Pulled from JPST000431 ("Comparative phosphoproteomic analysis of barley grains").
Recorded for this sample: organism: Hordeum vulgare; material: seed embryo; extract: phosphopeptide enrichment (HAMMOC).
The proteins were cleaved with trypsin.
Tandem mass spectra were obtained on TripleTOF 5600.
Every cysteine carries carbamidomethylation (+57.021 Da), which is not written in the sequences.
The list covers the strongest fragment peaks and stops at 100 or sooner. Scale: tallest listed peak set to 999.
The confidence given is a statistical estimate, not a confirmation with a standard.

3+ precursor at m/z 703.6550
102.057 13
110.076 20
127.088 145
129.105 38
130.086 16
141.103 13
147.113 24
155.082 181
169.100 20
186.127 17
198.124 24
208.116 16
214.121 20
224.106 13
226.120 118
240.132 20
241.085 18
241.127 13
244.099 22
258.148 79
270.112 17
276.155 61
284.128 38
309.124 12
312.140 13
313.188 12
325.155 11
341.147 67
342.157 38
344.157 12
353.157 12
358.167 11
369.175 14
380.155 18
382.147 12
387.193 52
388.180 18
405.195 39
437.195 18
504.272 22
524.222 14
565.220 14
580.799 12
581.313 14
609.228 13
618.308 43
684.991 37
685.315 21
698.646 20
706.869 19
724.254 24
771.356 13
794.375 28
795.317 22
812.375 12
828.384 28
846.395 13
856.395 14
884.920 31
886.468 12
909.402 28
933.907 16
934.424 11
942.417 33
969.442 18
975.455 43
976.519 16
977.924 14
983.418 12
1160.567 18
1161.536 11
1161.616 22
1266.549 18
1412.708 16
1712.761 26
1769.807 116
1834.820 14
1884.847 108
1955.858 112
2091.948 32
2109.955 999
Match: GPADGGNEGGHGKEEVNVEEK (prob. 0.99)
Modifications: none; Precursor mass error: +1.2 ppm; Explained intensity: 32%; Order not shown by the fragments: G1-P2, G6-H11, G12-K13, E14-V16
Assignments: a2 at 127.088, y1-NH3 at 130.086, y1 at 147.113, b2 at 155.082, a3 at 198.124, b3 at 226.120, y2-H2O at 258.148, y2 at 276.155, internal VNV at 313.188, b4 at 341.147, b5-H2O at 380.155, y3-H2O at 387.193, y3 at 405.195, y4 at 504.272, y10(2+) at 580.799, y5 at 618.308, y16(2+) at 856.395, y17(2+) at 884.920, y18-NH3(2+) at 933.907, y18(2+) at 942.417, y19-NH3(2+) at 969.442, y8 at 975.455, y19(2+) at 977.924, y10 at 1160.567